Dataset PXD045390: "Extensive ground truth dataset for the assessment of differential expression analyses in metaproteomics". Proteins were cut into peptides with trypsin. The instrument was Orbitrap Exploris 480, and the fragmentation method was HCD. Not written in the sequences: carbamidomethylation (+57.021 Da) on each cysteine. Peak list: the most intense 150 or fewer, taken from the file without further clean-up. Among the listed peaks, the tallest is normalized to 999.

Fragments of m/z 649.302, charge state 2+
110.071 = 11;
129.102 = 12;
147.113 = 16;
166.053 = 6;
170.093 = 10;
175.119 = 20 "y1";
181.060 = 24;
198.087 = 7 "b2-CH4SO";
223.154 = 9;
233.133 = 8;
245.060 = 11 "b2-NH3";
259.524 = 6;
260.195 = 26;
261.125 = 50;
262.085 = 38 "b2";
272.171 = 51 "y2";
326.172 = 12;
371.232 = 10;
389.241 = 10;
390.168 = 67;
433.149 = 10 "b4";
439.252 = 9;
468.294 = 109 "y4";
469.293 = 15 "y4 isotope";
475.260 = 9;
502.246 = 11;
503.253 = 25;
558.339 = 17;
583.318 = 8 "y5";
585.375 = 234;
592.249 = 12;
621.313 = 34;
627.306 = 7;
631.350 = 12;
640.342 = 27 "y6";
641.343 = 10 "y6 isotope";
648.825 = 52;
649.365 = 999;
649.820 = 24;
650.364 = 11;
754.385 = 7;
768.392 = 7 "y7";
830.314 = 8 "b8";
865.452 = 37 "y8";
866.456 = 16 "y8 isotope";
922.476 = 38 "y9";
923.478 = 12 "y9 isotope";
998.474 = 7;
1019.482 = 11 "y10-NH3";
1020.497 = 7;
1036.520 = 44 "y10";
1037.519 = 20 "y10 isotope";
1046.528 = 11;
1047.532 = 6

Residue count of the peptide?
It contains 12 residues.

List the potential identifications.
1. NM[+15.9949]NGPQGDPVPR (prob. 99%)